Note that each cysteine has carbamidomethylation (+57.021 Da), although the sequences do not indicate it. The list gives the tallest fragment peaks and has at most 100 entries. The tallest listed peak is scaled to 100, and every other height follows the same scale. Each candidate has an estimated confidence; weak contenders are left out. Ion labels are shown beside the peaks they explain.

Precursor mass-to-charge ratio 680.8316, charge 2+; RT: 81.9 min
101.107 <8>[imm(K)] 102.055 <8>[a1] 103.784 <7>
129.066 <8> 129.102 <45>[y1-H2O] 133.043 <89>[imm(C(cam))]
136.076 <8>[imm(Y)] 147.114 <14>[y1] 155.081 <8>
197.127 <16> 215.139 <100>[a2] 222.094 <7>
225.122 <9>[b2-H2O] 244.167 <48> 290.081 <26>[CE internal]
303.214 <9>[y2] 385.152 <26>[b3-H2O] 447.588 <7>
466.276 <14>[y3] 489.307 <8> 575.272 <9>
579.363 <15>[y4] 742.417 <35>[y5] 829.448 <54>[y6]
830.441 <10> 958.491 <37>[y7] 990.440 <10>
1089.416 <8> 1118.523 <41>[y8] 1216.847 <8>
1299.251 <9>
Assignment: EICESYIYRK
Assignment confidence: very strong, 99%
Molecular formula: C60H93N15O19S
Calculated mass: 1359.6493 Da
Error: -0.5 ppm
Species: Helicobacter pylori
Order taken from the database: E1-I2

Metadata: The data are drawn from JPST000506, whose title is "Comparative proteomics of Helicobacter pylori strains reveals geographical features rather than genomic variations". Digestion protease: trypsin.